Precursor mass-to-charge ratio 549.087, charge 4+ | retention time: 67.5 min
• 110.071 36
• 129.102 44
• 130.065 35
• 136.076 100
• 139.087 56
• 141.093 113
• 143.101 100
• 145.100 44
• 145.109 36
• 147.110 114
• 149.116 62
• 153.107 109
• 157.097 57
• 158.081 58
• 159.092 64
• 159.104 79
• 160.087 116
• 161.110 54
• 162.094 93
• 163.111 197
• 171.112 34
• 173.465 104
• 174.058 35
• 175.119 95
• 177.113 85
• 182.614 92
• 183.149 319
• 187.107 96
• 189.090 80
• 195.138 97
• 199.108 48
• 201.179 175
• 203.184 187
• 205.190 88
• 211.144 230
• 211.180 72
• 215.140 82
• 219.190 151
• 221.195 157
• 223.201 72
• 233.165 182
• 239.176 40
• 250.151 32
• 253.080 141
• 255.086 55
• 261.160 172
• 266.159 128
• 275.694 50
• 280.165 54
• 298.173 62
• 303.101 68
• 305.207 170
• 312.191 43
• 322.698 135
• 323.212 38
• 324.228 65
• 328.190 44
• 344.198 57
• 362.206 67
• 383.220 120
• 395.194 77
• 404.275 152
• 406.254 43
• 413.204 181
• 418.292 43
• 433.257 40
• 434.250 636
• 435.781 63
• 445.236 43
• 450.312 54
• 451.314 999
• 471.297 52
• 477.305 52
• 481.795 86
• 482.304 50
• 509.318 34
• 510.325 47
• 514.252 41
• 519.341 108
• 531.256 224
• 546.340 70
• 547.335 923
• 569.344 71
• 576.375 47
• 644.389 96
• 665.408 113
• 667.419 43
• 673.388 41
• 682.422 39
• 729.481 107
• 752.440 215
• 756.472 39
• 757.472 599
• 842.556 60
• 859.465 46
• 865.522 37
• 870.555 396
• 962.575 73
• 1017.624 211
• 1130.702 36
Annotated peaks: 451.314 = y1, 275.694 = y2^2, 665.408 = y3, 752.440 = y4, 865.522 = y5, 962.575 = y6, 481.795 = y6^2, 434.250 = b1, 547.335 = b2, 644.389 = b3, 757.472 = b4, 870.555 = b5, 1017.624 = b6, 1130.702 = b7, 406.254 = a1, 519.341 = a2, 842.556 = a5, 280.165 = internal PLS-H2O, 298.173 = internal PLS, 312.191 = internal ITP, 324.228 = internal LPL, 362.206 = internal FIT
Candidate: [iTRAQ8plex]-ELPLIFITPLSDVK[iTRAQ8plex]
Est. probability: 99%
Also possible: none in contention
Modified residues: an iTRAQ 8-plex tag on the N-terminus and an iTRAQ 8-plex tag on K14; Theoretical neutral mass: 2192.3282 Da; Matched intensity: 42%; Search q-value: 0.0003; Residues the ladder does not order: none

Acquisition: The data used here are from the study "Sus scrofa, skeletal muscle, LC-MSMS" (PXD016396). This sample is of Sus scrofa domesticus origin. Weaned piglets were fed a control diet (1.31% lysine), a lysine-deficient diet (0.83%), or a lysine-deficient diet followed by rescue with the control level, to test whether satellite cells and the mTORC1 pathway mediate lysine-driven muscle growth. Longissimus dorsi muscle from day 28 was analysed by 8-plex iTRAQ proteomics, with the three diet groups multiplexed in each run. Recorded for this sample: run type: fraction series; strain: Duroc x Landrace x Large White crossbred; material: longissimus dorsi skeletal muscle; multiplexed diets: control (1.31% lysine), lysine deficiency (0.83% lysine), lysine rescue, pooled reference; fraction: 8. The protein sample was treated with trypsin for digestion. The measurements used Orbitrap Fusion as the mass spectrometer and HCD for fragmentation.